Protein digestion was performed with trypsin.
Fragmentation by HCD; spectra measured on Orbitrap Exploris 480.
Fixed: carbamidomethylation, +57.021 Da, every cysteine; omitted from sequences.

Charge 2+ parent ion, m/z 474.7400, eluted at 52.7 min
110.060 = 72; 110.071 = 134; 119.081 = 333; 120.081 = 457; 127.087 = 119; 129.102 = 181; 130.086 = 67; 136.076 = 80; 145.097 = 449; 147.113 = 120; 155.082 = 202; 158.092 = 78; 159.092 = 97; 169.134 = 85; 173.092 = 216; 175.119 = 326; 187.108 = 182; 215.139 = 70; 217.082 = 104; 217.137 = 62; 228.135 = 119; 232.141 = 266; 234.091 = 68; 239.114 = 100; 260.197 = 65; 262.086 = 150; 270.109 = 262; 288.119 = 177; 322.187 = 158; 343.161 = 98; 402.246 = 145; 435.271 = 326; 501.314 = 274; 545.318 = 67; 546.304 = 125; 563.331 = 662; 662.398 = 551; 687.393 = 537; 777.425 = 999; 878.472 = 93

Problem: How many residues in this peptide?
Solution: 7 amino acid residues.

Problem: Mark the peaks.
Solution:
ion	m/z
y1+ +R	175.119
y3+ +LN	402.246
y4+ +V	501.314
y5+ +W	687.393
b2+ +TC	262.086
y1-NH3+	158.092
a2+	234.091
imm W	159.092

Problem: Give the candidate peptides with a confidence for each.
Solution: TCWVLNR
ID confidence: very likely

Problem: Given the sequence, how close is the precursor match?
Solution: Against the calculated m/z of 474.7396, the error is +0.8 ppm.

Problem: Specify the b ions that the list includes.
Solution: b2.

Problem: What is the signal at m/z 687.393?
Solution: The annotation at m/z 687.393 is y5+, which stands for the last 5 residues (WVLNR), charge 1+.